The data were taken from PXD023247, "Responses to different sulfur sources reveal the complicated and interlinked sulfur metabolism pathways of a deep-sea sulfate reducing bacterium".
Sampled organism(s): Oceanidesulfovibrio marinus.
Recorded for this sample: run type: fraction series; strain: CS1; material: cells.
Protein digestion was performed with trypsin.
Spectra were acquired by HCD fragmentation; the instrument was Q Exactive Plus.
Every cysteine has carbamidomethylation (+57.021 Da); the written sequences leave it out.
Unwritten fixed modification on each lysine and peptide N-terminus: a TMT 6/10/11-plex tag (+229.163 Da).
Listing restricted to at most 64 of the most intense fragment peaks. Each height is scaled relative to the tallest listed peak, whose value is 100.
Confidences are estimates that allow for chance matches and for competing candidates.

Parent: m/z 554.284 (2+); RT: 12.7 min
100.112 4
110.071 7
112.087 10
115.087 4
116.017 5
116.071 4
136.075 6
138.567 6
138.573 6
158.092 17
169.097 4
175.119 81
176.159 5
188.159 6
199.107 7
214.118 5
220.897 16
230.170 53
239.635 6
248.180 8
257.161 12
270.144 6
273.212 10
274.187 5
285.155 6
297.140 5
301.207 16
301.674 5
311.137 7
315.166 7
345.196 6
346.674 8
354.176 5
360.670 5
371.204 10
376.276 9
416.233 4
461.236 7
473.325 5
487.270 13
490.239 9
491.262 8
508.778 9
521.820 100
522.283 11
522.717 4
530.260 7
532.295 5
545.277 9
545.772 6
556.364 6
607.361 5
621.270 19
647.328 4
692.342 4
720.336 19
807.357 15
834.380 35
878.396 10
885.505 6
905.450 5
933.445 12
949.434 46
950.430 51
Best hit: ACCVNVR [99%]
Modified residues: only the fixed ones
Chemical formula: C41[13C]4H79N14[15N]O13S2
Cleavages seen: 6 of 6
Protein: Formate dehydrogenase-N subunit alpha (fdnG, A0ABX6NIA5)
Protein's organism: Oceanidesulfovibrio marinus
Observed mass: 1106.553 Da
Peaks accounted for:
- 175.119: y1
- 274.187: y2
- 647.328: y5
- 807.357: y6
- 301.207: b1
- 461.236: b2
- 621.270: b3
- 720.336: b4
- 834.380: b5
- 933.445: b6
- 158.092: y1-17
- 257.161: y2-17
- 371.204: y3-17
- 273.212: a1
- 692.342: a4
- 905.450: a6
- 545.277: precursor-18^2
- 545.772: precursor-17^2
- 112.087: immonium R-17
- 230.170: tag ion